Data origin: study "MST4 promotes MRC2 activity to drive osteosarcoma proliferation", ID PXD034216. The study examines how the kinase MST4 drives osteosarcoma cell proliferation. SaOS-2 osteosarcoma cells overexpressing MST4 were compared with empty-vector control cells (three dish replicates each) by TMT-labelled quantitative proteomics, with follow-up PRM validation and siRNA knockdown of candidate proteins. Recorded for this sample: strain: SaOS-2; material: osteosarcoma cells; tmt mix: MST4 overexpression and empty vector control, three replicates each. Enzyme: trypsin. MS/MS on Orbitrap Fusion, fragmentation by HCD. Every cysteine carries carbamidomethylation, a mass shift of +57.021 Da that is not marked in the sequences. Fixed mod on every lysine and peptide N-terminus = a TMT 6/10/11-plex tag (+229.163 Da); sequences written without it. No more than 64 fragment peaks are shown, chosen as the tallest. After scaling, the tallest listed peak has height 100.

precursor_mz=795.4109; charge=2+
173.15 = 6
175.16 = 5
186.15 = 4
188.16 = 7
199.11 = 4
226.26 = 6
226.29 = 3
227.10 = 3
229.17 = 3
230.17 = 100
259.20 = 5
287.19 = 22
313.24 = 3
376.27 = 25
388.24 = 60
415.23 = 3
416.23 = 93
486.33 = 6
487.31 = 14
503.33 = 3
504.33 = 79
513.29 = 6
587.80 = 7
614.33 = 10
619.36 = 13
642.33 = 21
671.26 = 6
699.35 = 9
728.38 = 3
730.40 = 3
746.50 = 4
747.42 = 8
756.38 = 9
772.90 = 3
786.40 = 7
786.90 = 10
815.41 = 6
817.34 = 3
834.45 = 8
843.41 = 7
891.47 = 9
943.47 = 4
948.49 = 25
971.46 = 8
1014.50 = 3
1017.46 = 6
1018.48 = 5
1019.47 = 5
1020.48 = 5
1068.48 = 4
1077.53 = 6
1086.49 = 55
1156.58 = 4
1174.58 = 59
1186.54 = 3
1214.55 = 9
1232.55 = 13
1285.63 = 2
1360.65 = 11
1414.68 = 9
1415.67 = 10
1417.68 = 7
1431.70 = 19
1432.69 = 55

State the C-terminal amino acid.
It is lysine (K).

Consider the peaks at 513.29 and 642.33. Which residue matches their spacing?
Subtraction gives 129.04, which matches the residue mass of glutamate (E) (129.04).

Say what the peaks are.
int(EP-CO) 199.11 | int(EP) 227.10 | cleaved tag 230.17 | a1+ 259.20 | b1+ 287.19 | y1+ 376.27 | a2+ 388.24 | b2+ 416.23 | y2-H2O+ 486.33 | y2-NH3+ 487.31 | y2+ 504.33 | b3+ 513.29 | y9++ 587.80 | a4+ 614.33 | y3+ 619.36 | b4+ 642.33 | b5+ 699.35 | y4-NH3+ 730.40 | y4+ 747.42 | b6+ 756.38 | precursor-H2O++ 786.40 | precursor-NH3++ 786.90 | a7+ 815.41 | y5+ 834.45 | b7+ 843.41 | y6+ 891.47 | a8+ 943.47 | y7+ 948.49 | b8+ 971.46 | b9-H2O+ 1068.48 | y8+ 1077.53 | b9+ 1086.49 | y9-H2O+ 1156.58 | y9+ 1174.58 | b10+ 1214.55 | y10-H2O+ 1285.63

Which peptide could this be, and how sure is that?
GEPEGGSQDQK
How sure: very strong, 99%

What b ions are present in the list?
b1, b2, b3, b4, b5, b6, b7, b8, b9 and b10.

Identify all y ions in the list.
y1, y2, y3, y4, y5, y6, y7, y8 and y9.

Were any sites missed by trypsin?
No missed cleavages.

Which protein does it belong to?
Mediator of DNA damage checkpoint protein 1 (MDC1, Q14676), residues 949 to 959.